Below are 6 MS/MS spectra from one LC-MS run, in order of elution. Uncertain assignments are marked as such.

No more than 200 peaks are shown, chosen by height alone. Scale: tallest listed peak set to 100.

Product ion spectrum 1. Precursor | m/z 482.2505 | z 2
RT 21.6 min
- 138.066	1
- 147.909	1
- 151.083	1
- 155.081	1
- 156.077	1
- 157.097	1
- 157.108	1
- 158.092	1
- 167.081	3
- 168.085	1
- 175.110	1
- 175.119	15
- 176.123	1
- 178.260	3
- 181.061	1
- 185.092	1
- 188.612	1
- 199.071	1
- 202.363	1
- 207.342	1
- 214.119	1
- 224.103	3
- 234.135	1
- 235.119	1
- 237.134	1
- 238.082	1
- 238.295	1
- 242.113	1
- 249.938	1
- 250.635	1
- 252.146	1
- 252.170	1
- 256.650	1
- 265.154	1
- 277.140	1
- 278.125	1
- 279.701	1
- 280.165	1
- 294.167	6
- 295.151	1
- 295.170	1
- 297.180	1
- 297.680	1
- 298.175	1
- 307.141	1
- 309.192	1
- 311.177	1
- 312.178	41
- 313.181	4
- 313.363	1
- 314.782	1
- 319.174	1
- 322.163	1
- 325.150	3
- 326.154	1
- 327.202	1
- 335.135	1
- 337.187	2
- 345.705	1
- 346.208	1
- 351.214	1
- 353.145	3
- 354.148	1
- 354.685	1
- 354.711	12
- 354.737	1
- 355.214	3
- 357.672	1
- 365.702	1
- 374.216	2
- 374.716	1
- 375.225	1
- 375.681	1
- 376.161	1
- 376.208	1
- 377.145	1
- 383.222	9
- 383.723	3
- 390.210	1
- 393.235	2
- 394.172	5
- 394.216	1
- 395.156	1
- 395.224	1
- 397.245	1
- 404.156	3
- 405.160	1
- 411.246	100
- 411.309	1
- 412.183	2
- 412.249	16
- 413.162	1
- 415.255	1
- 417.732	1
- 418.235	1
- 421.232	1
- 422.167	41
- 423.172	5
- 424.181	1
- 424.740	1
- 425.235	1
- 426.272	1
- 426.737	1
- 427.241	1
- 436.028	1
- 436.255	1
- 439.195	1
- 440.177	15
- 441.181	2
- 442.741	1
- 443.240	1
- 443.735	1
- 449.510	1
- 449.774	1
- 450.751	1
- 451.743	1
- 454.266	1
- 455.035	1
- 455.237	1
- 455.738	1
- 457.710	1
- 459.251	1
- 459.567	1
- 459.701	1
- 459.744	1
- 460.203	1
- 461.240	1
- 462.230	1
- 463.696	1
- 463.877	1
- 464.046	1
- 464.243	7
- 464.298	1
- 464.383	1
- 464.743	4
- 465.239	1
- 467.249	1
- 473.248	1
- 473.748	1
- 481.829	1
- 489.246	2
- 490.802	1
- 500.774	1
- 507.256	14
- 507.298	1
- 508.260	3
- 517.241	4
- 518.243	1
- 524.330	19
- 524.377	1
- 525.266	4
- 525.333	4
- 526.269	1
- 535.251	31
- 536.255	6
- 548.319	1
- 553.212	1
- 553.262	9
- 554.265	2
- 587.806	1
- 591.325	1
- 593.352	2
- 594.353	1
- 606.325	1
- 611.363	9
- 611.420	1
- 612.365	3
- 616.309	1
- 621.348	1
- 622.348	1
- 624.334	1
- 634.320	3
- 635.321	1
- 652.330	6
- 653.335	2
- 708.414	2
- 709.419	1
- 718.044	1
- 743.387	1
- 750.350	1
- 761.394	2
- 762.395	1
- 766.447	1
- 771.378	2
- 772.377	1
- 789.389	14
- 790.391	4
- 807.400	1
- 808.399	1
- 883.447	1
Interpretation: HNMGIVHR (more likely than not)
Assignments:
175.119 y1
312.178 y2
411.246 y3
524.330 y4
440.177 b4
553.262 b5
652.330 b6
789.389 b7
157.108 y1-H2O
158.092 y1-NH3
294.167 y2-H2O
295.151 y2-NH3
393.235 y3-H2O
394.216 y3-NH3
507.298 y4-NH3
422.167 b4-H2O
535.251 b5-H2O
634.320 b6-H2O
771.378 b7-H2O
525.266 a5
624.334 a6
761.394 a7
473.248 precursor-H2O^2
473.748 precursor-NH3^2
237.134 internal VH
176.123 y1 isotope
295.170 y2-H2O isotope
313.181 y2 isotope
412.249 y3 isotope
423.172 b4-H2O isotope
441.181 b4 isotope
525.333 y4 isotope
526.269 a5 isotope
536.255 b5-H2O isotope
554.265 b5 isotope
635.321 b6-H2O isotope
653.335 b6 isotope
762.395 a7 isotope
772.377 b7-H2O isotope
790.391 b7 isotope

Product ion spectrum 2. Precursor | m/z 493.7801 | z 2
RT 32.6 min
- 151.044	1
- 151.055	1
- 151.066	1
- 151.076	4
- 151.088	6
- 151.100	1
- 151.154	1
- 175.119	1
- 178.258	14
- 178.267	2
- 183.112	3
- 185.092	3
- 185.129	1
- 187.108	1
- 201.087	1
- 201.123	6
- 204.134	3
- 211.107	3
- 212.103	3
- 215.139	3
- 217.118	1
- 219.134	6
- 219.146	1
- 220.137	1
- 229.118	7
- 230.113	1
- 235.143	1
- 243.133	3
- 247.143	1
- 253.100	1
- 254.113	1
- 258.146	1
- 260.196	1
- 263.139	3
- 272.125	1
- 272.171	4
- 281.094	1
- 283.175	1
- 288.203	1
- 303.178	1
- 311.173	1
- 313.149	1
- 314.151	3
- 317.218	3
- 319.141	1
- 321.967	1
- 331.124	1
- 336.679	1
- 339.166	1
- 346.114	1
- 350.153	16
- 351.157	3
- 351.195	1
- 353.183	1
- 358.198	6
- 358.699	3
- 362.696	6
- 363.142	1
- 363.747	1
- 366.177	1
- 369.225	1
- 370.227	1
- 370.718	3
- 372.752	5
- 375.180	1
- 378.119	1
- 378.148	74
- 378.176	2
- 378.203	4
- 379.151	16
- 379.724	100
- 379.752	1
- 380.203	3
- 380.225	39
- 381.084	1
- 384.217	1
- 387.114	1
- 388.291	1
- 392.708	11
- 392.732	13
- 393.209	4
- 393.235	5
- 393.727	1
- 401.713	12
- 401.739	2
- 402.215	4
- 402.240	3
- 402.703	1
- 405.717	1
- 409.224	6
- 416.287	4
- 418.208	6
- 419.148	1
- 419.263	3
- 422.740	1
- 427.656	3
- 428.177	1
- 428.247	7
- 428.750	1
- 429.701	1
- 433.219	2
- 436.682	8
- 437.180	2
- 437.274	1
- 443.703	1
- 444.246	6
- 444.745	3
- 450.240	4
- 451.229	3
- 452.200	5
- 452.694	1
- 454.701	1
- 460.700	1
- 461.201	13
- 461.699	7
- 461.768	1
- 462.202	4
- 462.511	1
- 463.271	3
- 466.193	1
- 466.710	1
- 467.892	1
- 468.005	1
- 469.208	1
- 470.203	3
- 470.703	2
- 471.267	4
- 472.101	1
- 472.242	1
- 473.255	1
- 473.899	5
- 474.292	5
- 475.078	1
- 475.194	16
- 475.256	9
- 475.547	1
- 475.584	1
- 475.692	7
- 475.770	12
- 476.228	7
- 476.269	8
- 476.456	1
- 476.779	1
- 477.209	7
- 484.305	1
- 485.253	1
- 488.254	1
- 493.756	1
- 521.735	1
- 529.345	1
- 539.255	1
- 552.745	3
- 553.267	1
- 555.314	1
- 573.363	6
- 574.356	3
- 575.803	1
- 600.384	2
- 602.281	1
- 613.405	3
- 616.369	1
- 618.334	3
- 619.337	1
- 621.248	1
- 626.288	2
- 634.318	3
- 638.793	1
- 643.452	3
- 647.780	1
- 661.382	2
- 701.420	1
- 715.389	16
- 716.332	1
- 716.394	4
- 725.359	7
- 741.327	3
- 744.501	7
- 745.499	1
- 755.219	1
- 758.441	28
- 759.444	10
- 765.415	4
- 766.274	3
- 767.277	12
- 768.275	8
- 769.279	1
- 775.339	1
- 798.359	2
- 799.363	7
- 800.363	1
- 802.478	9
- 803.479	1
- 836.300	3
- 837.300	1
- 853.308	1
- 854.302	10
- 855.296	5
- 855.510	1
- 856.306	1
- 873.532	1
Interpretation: EVPSGTVIGK (highly likely)
Chemical formula: C43H75N11O15; Calculated monoisotopic mass: 985.5444 Da; Explained intensity: 26%; Protein match: Protocadherin-12 (PCDH12, Q9NPG4)
Assignments:
204.134 y2
317.218 y3
416.287 y4
574.356 y6
661.382 y7
758.441 y8
379.724 y8^2
229.118 b2
187.108 y2-NH3
370.718 y8-H2O^2
211.107 b2-H2O
553.267 b6-H2O
765.415 b8-H2O
201.123 a2
258.146 internal GTV
555.314 internal PSGTVI
380.225 y8^2 isotope
759.444 y8 isotope

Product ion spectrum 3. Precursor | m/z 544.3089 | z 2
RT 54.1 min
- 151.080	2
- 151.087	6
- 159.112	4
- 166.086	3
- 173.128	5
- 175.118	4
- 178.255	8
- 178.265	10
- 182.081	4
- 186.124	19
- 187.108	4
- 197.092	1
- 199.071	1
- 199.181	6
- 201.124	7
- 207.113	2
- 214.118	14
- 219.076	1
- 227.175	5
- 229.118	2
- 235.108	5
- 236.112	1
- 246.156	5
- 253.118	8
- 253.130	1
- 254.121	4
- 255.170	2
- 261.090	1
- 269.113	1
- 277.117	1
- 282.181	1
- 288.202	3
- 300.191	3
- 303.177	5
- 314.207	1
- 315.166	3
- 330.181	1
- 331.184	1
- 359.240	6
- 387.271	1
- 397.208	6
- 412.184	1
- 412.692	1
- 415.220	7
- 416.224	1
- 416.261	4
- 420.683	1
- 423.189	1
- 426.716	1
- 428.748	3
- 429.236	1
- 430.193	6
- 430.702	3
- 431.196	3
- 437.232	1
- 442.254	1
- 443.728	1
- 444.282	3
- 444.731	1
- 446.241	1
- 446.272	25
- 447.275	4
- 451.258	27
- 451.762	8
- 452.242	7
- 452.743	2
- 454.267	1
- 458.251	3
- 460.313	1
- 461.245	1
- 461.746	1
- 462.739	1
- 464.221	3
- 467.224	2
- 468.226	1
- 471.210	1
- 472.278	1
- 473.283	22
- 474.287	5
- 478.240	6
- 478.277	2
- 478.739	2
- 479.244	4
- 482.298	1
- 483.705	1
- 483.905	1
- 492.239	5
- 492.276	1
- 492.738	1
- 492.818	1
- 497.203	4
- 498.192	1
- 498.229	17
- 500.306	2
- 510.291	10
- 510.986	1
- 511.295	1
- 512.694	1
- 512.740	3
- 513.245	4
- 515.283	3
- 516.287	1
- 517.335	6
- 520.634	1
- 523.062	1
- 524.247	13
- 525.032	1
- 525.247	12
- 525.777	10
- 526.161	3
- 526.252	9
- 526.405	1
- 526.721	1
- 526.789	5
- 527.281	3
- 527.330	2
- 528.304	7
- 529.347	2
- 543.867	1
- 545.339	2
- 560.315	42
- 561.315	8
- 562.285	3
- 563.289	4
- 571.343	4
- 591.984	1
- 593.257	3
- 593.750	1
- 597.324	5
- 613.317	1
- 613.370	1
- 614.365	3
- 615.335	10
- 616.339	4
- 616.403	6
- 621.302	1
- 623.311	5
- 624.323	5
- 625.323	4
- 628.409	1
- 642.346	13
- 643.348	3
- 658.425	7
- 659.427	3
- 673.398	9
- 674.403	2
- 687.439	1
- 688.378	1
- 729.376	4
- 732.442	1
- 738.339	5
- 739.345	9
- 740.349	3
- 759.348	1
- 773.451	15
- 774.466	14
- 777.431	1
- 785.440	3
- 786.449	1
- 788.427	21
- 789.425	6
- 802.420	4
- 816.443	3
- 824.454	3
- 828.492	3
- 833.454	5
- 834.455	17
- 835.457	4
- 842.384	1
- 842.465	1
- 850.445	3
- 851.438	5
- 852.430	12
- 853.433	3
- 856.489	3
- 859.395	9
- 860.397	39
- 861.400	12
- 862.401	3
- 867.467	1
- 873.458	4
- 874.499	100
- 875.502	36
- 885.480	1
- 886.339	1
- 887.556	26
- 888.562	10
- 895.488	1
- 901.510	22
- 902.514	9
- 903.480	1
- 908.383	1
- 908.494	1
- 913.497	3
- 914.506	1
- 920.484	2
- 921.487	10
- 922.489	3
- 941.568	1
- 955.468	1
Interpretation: SVIDISGLQR (almost certain)
Chemical formula: C46H82N14O16; Calculated monoisotopic mass: 1086.6033 Da; Explained intensity: 25%; Protein match: cGMP-dependent 3',5'-cyclic phosphodiesterase (PDE2A, O00408)
Assignments:
175.118 y1
303.177 y2
416.261 y3
473.283 y4
560.315 y5
673.398 y6
788.427 y7
901.510 y8
451.258 y8^2
187.108 b2
300.191 b3
415.220 b4
528.304 b5
615.335 b6
785.440 b8
913.497 b9
442.254 y8-H2O^2
492.276 y9-NH3^2
282.181 b3-H2O
397.208 b4-H2O
510.291 b5-H2O
597.324 b6-H2O
895.488 b9-H2O
159.112 a2
500.306 a5
429.236 internal IDIS
416.224 b4 isotope
451.762 y8^2 isotope
474.287 y4 isotope
511.295 b5-H2O isotope
561.315 y5 isotope
616.339 b6 isotope
674.403 y6 isotope
786.449 b8 isotope
789.425 y7 isotope
902.514 y8 isotope
914.506 b9 isotope
Another precursor seems to contribute: NVTDIVSIAR/2 at m/z 544.31, with b2 214.118, y2 246.156, b3 315.166, y3 359.240, b4 430.193, y4 446.272, y5 545.339, b6 642.346, y6 658.425, b7 729.376, y7 773.451, b8 842.465, y8 874.499

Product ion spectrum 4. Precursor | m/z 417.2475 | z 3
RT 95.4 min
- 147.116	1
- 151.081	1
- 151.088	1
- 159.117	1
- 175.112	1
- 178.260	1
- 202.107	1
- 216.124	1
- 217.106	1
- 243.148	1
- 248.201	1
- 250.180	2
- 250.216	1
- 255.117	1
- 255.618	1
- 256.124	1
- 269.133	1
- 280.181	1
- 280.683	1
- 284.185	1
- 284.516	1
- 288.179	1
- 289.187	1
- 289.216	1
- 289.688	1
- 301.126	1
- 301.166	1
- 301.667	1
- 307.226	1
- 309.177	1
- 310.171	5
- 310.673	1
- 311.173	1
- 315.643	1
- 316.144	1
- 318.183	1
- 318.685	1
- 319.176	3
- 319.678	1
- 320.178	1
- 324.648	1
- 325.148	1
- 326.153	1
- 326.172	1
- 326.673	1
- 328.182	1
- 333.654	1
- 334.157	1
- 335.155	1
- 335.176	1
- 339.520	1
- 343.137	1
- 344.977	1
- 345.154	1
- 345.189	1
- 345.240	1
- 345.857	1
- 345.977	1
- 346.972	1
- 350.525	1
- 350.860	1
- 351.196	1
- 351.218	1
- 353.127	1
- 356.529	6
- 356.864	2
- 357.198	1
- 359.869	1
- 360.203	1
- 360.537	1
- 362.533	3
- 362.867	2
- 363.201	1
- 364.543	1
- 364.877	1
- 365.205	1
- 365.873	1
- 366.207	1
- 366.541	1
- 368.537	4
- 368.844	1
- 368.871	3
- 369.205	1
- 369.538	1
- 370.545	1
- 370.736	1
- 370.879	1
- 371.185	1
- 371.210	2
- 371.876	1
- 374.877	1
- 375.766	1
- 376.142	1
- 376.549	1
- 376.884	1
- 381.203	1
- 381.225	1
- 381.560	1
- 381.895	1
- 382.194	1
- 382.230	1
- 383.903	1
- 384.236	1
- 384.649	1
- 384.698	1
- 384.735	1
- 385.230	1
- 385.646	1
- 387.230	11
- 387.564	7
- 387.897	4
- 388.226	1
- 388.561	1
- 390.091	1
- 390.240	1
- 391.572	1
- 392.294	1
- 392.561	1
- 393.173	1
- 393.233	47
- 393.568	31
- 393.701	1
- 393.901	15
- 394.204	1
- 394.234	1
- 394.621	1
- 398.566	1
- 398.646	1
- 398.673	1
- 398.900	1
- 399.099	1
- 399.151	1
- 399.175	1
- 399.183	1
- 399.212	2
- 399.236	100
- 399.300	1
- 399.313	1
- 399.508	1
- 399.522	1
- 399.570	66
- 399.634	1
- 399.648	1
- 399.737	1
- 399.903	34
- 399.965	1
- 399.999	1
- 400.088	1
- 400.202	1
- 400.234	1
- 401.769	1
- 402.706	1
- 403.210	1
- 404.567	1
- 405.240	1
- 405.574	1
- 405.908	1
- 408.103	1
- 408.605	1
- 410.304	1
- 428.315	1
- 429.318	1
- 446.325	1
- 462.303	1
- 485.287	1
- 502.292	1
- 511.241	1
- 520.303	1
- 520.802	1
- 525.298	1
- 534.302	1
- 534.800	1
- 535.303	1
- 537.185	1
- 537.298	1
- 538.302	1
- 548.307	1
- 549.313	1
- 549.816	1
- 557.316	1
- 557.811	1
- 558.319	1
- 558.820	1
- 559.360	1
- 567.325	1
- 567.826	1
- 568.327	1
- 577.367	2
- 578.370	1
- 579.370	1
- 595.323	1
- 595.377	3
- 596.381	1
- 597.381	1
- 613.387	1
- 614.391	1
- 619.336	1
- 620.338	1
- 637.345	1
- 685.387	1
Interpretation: unassigned

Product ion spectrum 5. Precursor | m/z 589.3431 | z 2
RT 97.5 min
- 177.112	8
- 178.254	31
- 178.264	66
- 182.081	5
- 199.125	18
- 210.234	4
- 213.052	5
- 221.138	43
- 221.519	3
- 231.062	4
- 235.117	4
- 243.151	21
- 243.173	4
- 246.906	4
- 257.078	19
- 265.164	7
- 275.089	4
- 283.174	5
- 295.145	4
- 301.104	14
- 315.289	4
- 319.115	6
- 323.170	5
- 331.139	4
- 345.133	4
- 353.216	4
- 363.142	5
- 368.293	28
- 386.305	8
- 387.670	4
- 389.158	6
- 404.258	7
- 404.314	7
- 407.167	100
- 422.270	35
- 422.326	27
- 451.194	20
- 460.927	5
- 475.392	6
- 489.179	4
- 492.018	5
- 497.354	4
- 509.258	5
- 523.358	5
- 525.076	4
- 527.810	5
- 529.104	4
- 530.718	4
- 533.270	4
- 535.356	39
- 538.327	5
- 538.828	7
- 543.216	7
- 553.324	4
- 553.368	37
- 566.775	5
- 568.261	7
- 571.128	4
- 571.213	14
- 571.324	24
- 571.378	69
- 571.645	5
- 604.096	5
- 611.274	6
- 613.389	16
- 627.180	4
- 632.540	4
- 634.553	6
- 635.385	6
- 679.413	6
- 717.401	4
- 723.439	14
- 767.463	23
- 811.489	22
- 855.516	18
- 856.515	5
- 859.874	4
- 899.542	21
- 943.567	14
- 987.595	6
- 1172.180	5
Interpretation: no peptide assigned

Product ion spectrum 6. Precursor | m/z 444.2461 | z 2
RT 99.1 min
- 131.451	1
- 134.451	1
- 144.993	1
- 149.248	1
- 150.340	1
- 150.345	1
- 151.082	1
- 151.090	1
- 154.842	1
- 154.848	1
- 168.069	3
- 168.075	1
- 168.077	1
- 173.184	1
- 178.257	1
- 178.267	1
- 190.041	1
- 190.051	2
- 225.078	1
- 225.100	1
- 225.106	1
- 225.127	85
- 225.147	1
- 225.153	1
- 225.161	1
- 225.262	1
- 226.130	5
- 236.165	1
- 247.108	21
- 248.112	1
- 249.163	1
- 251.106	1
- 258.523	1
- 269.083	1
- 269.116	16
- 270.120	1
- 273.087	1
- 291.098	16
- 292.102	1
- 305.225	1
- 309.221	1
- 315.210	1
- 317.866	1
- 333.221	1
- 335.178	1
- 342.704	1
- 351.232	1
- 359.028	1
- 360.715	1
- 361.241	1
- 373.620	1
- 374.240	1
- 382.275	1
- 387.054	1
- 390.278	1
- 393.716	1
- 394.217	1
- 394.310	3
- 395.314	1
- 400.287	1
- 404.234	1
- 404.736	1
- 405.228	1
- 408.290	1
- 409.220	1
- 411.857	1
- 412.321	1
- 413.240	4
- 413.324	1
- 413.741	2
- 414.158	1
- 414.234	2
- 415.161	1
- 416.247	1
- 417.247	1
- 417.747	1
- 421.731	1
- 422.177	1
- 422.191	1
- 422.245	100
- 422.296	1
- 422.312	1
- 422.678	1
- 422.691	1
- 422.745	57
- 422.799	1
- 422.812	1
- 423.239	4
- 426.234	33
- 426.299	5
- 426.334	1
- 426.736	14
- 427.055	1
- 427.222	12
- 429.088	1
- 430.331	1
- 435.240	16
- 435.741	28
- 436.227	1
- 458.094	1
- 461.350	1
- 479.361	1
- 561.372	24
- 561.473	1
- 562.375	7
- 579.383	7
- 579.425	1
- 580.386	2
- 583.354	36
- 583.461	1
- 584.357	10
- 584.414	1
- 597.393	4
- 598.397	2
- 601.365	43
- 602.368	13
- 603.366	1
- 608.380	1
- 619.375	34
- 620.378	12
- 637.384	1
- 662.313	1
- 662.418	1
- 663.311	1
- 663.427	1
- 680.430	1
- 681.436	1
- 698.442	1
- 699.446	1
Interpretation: unidentified

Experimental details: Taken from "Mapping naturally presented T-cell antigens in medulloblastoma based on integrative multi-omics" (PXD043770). Species of origin: Homo sapiens. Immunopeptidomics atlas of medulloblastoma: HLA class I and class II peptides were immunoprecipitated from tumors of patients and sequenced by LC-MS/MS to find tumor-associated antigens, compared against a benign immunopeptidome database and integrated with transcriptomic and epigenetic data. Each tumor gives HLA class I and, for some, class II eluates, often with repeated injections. Experimental condition: material: brain tumor tissue; clinical group: medulloblastoma; extract: HLA class I immunoprecipitation (W6/32). The experiment did not involve protease digestion of the sample. The fragmentation method was CID, and the measurements were made on Orbitrap Fusion Lumos.